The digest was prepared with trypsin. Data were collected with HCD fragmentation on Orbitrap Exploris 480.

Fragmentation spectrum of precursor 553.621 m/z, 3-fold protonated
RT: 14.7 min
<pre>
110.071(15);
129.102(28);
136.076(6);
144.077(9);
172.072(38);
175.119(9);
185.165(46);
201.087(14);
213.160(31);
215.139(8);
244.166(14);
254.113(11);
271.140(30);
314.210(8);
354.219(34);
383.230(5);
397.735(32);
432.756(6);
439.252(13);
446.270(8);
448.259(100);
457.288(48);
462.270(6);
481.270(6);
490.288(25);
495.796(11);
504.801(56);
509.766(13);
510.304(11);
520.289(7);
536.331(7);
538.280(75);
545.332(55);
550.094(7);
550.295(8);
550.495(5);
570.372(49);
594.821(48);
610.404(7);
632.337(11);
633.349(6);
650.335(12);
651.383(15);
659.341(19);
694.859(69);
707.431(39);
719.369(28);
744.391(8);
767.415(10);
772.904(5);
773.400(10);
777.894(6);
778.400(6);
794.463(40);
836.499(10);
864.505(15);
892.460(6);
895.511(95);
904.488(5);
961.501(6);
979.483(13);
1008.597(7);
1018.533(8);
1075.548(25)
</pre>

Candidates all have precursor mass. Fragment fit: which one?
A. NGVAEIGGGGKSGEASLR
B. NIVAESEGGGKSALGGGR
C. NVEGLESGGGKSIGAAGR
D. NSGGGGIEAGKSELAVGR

NGVAEIGGGGKSGEASLR, option A.

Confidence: secure, 99%
Fragment annotation:
y1: 175.12
y4: 446.27
y6: 632.34
y7: 719.37
y9: 904.49
y10: 961.50
y11: 1018.53
y11²⁺: 509.77
y12: 1075.55
y12²⁺: 538.28
y13²⁺: 594.82
y14²⁺: 659.34
y15²⁺: 694.86
y16²⁺: 744.39
y17²⁺: 772.90
b2: 172.07
b3: 271.14
y14-H2O²⁺: 650.34
b3-NH3: 254.11
a2: 144.08